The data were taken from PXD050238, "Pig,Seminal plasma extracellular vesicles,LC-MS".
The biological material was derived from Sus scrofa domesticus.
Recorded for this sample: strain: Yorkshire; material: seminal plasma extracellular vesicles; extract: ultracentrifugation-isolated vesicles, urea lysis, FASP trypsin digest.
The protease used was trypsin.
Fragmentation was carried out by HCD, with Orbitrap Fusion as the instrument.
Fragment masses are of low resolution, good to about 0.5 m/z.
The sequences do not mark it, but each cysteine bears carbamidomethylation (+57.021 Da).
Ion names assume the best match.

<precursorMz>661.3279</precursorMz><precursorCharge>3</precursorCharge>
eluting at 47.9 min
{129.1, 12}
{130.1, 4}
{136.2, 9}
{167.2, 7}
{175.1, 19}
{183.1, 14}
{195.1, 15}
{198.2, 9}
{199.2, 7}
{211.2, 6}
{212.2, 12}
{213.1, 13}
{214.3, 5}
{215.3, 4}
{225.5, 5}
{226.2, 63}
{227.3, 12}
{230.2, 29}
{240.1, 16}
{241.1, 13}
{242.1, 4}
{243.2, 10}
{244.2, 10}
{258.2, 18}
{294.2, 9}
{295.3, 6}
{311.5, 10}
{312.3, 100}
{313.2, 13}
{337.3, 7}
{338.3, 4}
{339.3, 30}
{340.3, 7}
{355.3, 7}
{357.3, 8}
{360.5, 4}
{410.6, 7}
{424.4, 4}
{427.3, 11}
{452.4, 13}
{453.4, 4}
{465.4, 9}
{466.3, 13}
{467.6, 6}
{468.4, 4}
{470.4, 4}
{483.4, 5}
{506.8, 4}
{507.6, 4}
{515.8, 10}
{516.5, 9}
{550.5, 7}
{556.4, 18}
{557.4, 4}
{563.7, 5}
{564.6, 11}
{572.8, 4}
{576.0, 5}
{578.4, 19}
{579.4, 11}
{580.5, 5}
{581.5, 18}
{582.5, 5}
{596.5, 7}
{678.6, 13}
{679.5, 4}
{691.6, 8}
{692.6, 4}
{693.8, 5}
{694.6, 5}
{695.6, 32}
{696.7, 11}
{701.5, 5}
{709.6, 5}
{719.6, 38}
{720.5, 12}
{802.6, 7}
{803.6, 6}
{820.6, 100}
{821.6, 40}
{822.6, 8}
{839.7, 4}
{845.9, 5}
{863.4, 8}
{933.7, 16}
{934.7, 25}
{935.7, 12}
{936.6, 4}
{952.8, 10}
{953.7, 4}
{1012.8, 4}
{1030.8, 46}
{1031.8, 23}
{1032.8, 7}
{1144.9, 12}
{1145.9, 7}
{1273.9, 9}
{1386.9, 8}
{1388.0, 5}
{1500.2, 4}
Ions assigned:
y1 +R: 175.1
y2 +H: 312.3
y3 +D: 427.3
y4 +E: 556.4
y5 +Y: 719.6
y5++: 360.5
y6 +T: 820.6
y7 +L: 933.7
y8 +P: 1030.8
y8++: 515.8
y10 +EN: 1273.9
y11 +L: 1386.9
y14++ +PQI: 863.4
b2 +QE: 258.2
b3 +P: 355.3
b4 +Q: 483.4
b5 +I: 596.5
b6 +L: 709.6
b8 +EN: 952.8
y5-H2O: 701.5
y6-H2O: 802.6
b3-H2O: 337.3
b4-H2O: 465.4
b4-NH3: 466.3
b5-H2O: 578.4
b6-H2O: 691.6
b8-H2O: 934.7
a2: 230.2
y9 or b10-H2O: 1144.9
immonium Y: 136.2
y4 iso1: 557.4
y5 iso1: 720.5
y6 iso1: 821.6
b8-H2O iso1: 935.7
b8 iso1: 953.7
y8 iso1: 1031.8
y11 iso1: 1388.0
Proposed peptide: QEPQILENPLTYEDHR
Match confidence: 99%
Error: +3.9 ppm; Share of listed intensity explained: 54%; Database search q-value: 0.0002; Source protein: Aquaporin-3 (AQP7, A0A8D0NZ66); Protein positions: 295-310; Taxon: Sus scrofa; Order not shown by the fragments: Q1-E2, E7-N8